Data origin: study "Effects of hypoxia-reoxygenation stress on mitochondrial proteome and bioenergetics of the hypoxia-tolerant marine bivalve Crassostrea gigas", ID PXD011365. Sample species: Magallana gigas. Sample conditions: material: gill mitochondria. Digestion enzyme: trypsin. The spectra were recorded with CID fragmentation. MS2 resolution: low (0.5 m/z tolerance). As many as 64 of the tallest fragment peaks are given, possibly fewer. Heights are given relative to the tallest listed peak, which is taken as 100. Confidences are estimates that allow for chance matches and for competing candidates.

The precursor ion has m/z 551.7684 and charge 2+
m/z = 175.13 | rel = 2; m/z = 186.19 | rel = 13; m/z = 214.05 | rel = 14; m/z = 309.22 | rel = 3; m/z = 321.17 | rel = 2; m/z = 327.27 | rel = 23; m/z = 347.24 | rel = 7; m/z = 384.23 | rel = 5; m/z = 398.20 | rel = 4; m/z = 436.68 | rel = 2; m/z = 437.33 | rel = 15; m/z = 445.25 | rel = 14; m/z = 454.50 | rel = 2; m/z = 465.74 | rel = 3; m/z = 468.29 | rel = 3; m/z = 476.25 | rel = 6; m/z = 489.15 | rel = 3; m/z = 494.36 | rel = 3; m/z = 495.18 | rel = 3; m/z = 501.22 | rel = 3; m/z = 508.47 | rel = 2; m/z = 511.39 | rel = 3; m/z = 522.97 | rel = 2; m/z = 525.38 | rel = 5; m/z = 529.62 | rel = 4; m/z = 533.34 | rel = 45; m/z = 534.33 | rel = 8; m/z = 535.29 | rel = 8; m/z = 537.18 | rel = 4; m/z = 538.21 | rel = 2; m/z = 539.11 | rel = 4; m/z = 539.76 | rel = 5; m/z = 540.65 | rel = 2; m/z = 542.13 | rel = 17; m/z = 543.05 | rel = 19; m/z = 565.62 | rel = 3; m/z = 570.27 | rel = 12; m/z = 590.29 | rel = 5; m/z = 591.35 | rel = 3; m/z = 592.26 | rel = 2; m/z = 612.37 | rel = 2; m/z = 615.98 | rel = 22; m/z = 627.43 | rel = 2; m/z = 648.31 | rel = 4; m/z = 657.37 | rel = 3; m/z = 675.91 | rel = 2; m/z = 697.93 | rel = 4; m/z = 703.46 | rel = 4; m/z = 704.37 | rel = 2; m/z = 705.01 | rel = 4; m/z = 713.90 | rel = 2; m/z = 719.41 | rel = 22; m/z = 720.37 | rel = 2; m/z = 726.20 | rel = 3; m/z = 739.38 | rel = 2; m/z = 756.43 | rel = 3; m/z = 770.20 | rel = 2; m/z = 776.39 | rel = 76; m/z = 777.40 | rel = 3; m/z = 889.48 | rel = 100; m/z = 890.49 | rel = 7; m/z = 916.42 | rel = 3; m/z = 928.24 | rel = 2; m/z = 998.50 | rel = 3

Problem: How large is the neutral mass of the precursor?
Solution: 1101.522 Da, which is the difference m/z − 1.00728 multiplied by 2.

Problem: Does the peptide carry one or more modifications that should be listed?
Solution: None to report.

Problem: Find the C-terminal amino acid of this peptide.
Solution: Arginine (R).

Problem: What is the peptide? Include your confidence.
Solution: NVLGWGEGDR (prob. 99%)

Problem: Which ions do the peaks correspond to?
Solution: 889.48 (y8+), 776.39 (y7+), 533.34 (y5+), 327.27 (b3+), 719.41 (y6+), 543.05 (precursor-H2O++), 445.25 (y8++), 214.05 (b2+), 186.19 (a2+), 570.27 (b5+), 534.33 (y5+ 13C), 347.24 (y3+), 890.49 (y8+ 13C), 476.25 (y4+), 384.23 (b4+), 777.40 (y7+ 13C), 756.43 (b7+), 309.22 (b3-H2O+), 739.38 (b7-NH3+), 627.43 (b6+), 720.37 (y6+ 13C), 175.13 (y1+)

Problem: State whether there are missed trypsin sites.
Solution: None present.

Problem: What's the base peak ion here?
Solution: m/z 889.48 is identified as y8+, representing the last 8 residues (LGWGEGDR), charge 1+.